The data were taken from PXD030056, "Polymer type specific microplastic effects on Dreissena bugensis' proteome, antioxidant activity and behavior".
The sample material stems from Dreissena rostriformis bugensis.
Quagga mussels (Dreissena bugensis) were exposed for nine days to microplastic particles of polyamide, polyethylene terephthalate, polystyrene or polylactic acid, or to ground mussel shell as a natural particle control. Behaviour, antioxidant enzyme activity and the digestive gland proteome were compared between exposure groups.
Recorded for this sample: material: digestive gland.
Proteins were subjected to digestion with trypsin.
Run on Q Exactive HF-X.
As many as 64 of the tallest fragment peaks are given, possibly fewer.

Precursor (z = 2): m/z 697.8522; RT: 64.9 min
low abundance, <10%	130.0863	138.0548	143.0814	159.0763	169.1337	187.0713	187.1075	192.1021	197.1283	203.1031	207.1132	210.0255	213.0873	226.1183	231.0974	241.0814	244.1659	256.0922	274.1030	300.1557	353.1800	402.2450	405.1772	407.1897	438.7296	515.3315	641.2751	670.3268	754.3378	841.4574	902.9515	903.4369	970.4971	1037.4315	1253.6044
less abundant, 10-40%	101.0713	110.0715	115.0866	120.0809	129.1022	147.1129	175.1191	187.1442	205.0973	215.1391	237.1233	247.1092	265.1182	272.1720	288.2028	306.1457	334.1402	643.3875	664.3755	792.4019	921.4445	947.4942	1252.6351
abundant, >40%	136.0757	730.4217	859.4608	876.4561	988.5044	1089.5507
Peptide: AAYTEESQNIIR
Conf.: high
Mods: none
Monoisotopic mass: 1393.6838 Da
Mass error: +4.4 ppm
Backbone bonds with an ion: 9 of 11
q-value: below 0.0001
Protein: ODAD1 central coiled coil region domain-containing protein (DPMN_123013, A0A9D4GPJ9)
Assignments:
175.1191 y1
288.2028 y2
515.3315 y4
643.3875 y5
730.4217 y6
859.4608 y7
988.5044 y8
1089.5507 y9
143.0814 b2
306.1457 b3
407.1897 b4
841.4574 y7-18
970.4971 y8-18
115.0866 a2
203.1031 internal TE-28
213.0873 internal TE-18
231.0974 internal TE
237.1233 internal YT-28
247.1092 internal YT-18
265.1182 internal YT
101.0713 immonium Q
136.0757 immonium Y